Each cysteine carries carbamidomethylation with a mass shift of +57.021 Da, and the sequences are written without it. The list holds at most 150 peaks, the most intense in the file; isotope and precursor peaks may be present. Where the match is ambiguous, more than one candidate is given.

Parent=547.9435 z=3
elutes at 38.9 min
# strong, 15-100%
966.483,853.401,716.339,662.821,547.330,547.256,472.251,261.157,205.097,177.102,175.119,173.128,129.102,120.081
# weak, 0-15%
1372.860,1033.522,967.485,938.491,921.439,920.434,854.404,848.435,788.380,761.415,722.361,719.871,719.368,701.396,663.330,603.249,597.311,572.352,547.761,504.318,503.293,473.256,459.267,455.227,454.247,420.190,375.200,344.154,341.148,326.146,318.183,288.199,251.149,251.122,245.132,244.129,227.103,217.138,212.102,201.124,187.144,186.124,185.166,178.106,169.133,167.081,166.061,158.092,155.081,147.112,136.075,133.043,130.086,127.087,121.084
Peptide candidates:
* GFLMAERDIHPNNK - 0.99
PTMs: none
Formula: C71H112N22O21S
Calculated mass: 1640.8093 Da
Error: -0.4 ppm
Cleavages seen: 9 of 13
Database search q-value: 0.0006
Protein: Uncharacterized protein (DPMN_066041, A0A9D4BUP2)
Residues: 166-179
Species: Dreissena polymorpha
Residues whose order the peaks leave open: G1-F2, A5-D8
Fragment annotation:
immonium F: 120.081
immonium F iso1: 121.084
y1-H2O: 129.102
y1-NH3: 130.086
y1: 147.112
a2: 177.102
a2 iso1: 178.106
b2: 205.097
PN internal: 212.102
LM-CO internal: 217.138
y2-NH3: 244.129
LM internal: 245.132
IH internal: 251.149
y2: 261.157
b3: 318.183
PNN internal: 326.146
y3: 375.200
y4-NH3: 455.227
y4: 472.251
y4 iso1: 473.256
y10++: 597.311
y11++: 662.821
y12++: 719.368
y12++ iso1: 719.871
b7-NH3: 788.380
b8: 920.434
b8 iso1: 921.439
b9: 1033.522

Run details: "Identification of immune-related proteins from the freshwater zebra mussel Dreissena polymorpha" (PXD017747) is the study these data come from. Species: Dreissena polymorpha. Proteolysis: trypsin. The measurements were made on Q Exactive HF.